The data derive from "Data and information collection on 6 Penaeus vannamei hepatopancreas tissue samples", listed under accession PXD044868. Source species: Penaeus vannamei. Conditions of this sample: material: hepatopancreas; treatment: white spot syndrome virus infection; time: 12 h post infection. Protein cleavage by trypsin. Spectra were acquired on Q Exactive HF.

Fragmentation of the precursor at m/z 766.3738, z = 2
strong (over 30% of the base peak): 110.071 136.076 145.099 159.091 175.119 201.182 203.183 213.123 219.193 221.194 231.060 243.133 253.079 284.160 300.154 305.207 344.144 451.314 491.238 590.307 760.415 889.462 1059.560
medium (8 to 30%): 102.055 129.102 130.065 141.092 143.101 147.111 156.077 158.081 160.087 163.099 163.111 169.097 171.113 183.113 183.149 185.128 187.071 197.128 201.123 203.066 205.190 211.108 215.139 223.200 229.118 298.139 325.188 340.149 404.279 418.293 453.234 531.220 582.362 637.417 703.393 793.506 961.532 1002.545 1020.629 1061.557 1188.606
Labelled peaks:
- 175.12: y1
- 491.24: y4
- 590.31: y5
- 703.39: y6
- 760.42: y7
- 889.46: y8
- 1002.55: y9
- 1059.56: y10
- 1188.61: y11
- 231.06: b2
- 344.14: b3
- 203.07: a2
- 300.15: LEG internal
- 102.06: imm. E
Proposed peptide: DDLEGLEGLVGC[Carbamidomethyl]VR (99%)
PTMs: carbamidomethylation on C12; Taxon: Penaeus vannamei; Residues whose order the peaks leave open: G11-V13